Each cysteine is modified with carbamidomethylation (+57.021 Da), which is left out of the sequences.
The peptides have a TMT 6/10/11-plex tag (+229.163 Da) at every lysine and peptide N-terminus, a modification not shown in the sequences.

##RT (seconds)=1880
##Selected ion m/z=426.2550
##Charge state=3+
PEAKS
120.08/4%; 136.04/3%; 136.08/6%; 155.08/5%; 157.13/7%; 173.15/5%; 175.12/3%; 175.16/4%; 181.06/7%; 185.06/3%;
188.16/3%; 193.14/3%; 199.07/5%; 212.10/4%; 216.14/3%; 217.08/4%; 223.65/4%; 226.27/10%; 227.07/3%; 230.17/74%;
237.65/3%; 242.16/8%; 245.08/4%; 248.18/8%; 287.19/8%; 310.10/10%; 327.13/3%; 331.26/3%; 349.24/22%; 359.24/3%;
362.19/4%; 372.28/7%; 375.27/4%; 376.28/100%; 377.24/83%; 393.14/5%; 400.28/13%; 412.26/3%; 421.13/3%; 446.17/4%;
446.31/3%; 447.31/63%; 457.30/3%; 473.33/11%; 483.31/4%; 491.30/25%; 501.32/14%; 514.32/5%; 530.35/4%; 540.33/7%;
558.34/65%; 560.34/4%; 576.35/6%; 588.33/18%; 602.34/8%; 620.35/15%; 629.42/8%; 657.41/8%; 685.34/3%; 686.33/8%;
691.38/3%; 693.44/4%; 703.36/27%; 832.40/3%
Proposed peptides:
#1 GITGVEDK: firm, 99%
Formula: C50[13C]8H99N11[15N]2O18
Theoretical neutral mass: 1275.7440 Da
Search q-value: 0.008
Protein: Transketolase (TKT, P29401)
Position in protein: 247-254
Measured neutral mass: 1275.743 Da
Interpreted peaks: y1 376.28; whole tag 230.17; b4 558.34; y2 491.30; y3 620.35; b3 501.32; b2 400.28; a3 473.33; y3-H2O 602.34; b1 287.19; a5 629.42; b5 657.41; b4-H2O 540.33; a2 372.28; a4 530.35; b3-H2O 483.31; y1-NH3 359.24

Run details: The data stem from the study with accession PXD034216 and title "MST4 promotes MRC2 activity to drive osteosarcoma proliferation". The sample was obtained from Homo sapiens. Conditions of this sample: strain: SaOS-2; material: osteosarcoma cells; tmt mix: MST4 overexpression and empty vector control, three replicates each. Proteins were subjected to digestion with trypsin. Precursors were fragmented using HCD; instrument: Orbitrap Fusion.